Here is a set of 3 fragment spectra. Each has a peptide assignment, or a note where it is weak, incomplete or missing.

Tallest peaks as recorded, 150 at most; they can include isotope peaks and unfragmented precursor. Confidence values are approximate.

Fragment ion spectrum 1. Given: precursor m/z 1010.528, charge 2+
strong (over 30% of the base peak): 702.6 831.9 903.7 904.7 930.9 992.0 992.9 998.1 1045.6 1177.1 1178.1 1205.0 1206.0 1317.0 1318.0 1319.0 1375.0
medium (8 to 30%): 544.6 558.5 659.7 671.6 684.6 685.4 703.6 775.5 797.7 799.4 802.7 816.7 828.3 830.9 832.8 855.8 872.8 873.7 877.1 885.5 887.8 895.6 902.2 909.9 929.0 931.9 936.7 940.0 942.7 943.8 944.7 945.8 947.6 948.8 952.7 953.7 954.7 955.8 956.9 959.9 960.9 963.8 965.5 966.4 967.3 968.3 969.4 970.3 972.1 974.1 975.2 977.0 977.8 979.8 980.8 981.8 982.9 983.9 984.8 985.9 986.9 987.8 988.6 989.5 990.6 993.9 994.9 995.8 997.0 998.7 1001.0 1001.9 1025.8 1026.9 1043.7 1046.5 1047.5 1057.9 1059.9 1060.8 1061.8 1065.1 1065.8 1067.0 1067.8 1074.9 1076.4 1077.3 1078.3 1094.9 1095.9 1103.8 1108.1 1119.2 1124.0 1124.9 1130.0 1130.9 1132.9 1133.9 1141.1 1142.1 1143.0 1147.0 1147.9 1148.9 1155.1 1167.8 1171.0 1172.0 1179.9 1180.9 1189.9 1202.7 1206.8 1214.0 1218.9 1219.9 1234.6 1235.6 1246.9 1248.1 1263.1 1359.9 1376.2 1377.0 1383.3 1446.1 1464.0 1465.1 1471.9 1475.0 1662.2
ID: SPNEFAGIGSTSPLLW[Trp->Kynurenin]LAR, moderate, 80%
Matched peaks: 872.8 y7, 959.9 y8 +S, 1060.8 y9 +T, 1147.9 y10 +S, 1205.0 y11 +G, 1318.0 y12 +I, 1375.0 y13 +G, 1446.1 y14 +A, 703.6 b7, 816.7 b8 +I, 1471.9 b15, 558.5 b5-NH3, 1148.9 y10 isotope, 1206.0 y11 isotope, 1319.0 y12 isotope, 1376.2 y13 isotope

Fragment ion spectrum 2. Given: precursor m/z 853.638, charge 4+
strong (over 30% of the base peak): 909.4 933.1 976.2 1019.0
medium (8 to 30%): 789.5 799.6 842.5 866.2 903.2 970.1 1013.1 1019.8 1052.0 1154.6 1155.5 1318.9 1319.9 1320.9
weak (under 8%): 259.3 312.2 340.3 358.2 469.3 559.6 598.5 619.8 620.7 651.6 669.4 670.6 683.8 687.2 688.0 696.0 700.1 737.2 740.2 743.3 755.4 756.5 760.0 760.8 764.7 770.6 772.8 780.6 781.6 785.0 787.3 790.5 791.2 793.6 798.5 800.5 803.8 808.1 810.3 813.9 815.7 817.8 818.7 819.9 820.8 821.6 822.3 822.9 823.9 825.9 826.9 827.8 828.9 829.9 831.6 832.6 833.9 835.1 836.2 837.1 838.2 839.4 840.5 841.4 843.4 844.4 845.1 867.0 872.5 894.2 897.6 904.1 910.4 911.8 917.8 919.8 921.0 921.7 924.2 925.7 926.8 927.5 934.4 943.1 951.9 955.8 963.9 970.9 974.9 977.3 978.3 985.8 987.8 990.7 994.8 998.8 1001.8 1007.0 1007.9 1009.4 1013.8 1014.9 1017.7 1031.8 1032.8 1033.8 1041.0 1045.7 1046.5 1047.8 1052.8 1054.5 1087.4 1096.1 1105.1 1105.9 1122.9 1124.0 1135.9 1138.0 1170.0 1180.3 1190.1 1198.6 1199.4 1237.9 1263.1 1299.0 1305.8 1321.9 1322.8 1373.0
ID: EEVEEAEAEGEEEEELTLHHTASTGDIEGLK via the M+1 peak, strong, 85%
Theoretical neutral mass: 3409.5169 Da
Intensity explained: 13%
Protein: STI1/HOP DP domain-containing protein (SELMODRAFT_180340, D8SJW0)
Taxon: Selaginella moellendorffii
Matched peaks: 832.6 y8, 976.2 y18++, 842.5 y23+++, 687.2 b6, 469.3 b4-H2O, 688.0 b6 isotope

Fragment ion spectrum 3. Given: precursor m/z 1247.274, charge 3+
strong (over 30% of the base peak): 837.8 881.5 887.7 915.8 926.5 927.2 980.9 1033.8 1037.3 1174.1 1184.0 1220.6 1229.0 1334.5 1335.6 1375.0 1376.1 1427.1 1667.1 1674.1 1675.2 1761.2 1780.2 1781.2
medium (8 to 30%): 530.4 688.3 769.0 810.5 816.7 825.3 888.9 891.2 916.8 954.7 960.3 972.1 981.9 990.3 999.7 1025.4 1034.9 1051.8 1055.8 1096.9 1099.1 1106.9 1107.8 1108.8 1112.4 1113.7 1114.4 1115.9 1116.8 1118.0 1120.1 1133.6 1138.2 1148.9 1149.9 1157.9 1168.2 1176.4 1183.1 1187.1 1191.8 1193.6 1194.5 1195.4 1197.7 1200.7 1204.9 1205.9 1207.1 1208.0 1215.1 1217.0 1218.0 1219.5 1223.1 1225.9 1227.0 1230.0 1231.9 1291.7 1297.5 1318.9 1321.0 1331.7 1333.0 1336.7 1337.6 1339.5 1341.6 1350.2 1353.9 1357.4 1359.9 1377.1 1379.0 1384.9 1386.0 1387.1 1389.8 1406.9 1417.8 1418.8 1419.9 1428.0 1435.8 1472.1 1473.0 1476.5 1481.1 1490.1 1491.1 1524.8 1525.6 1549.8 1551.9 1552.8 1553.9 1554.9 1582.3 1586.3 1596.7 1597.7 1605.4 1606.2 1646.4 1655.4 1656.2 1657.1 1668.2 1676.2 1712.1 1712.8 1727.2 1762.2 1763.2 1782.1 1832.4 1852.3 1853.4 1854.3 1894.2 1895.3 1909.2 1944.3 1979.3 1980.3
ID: SFDNLDNWREEFLIQASPSDPEN[Deamidated]FPFIVLGNK, moderate, 80%
Matched peaks: 530.4 y5, 887.7 y8 +PFI, 1491.1 y13, 881.5 y16++ +SPS, 1375.0 y24++, 1148.9 b9, 1406.9 b11 +EE, 1553.9 b12 +F, 1667.1 b13 +L, 1780.2 b14 +I, 1979.3 b16 +QA, 990.3 b16++, 1033.8 b17++ +S, 1231.9 b21++, 1353.9 b23++ +EN[Deamidated], 1606.2 b27++, 1712.1 b29++ +VL, 888.9 y8 isotope, 1554.9 b12 isotope, 1668.2 b13 isotope, 1781.2 b14 isotope, 1980.3 b16 isotope

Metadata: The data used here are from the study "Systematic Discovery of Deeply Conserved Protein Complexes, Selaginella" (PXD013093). The sample comes from Selaginella moellendorffii. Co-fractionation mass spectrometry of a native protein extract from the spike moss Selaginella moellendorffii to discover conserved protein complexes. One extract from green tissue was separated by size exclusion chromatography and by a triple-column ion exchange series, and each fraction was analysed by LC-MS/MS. Recorded for this sample: run type: fraction series; material: green tissue; extract: native protein extract, size exclusion chromatography; fraction: SEC fraction 20. Protein cleavage by trypsin. Instrument = Orbitrap Fusion Lumos. Fragment tolerance: 0.5 m/z.